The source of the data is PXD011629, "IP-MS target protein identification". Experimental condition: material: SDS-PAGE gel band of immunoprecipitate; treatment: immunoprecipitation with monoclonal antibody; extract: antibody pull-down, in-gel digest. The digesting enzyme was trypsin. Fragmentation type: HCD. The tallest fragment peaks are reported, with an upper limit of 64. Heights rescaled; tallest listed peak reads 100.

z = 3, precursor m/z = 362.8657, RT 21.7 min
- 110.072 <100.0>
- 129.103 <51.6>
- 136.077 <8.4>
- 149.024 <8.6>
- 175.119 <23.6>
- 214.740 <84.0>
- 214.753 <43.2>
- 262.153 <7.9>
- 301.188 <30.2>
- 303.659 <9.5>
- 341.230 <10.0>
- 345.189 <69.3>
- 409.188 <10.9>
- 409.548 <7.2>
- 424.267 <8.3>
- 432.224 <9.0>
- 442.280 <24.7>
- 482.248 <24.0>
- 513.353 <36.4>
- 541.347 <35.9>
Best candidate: RLATVHM[Oxidation]SR
Match confidence: 99%
Modified residues: oxidation on M7 | Chemical formula: C44H79N17O13S | Calculated mass: 1085.5764 Da | Explained intensity: 58% | Bond coverage: 6 of 8 | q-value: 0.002 | From protein: Putative lipid scramblase CLPTM1 (CLPTM1, O96005) | Protein's organism: Homo sapiens | Residues whose order the peaks leave open: R1-A3
Assigned peaks: y1 175.12, y2 262.15, y3 409.19, b3 341.23, b4 442.28, b5 541.35, y3-CH4SO 345.19, y4-CH4SO 482.25, b4-H2O 424.27, a5 513.35, H immonium 110.07